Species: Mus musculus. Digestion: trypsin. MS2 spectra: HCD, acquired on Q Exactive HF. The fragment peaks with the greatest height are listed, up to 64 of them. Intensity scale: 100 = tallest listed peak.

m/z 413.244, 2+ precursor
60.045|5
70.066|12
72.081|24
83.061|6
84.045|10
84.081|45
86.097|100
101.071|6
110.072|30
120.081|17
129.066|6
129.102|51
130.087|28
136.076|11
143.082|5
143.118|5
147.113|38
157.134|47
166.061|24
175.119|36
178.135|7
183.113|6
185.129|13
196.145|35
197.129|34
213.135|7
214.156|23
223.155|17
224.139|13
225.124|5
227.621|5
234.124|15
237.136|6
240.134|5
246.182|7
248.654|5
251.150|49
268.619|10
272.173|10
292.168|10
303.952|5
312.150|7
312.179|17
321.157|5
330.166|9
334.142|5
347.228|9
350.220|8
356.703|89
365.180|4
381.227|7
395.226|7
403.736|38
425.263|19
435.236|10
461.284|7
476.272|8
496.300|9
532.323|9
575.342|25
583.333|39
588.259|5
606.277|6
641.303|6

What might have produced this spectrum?
LHVETVK (near certain)

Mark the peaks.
{"L/I immonium": 86.10, "y6++": 356.70, "y1-H2O": 129.10, "b2": 251.15, "K-NH3 immonium": 84.08, "y1": 147.11, "H immonium": 110.07, "y1-NH3": 130.09, "y5": 575.34, "V immonium": 72.08, "a2": 223.16, "E-H2O immonium": 84.05, "y3": 347.23, "int VET": 330.17, "y4": 476.27, "b3": 350.22, "y2": 246.18, "b4++": 240.13}

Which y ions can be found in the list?
y1, y2, y3, y4, y5 and y6.

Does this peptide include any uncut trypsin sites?
Zero.

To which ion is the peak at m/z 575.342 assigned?
The peak at m/z 575.342 comes from y5, that is, the last 5 residues (VETVK), charge 1+.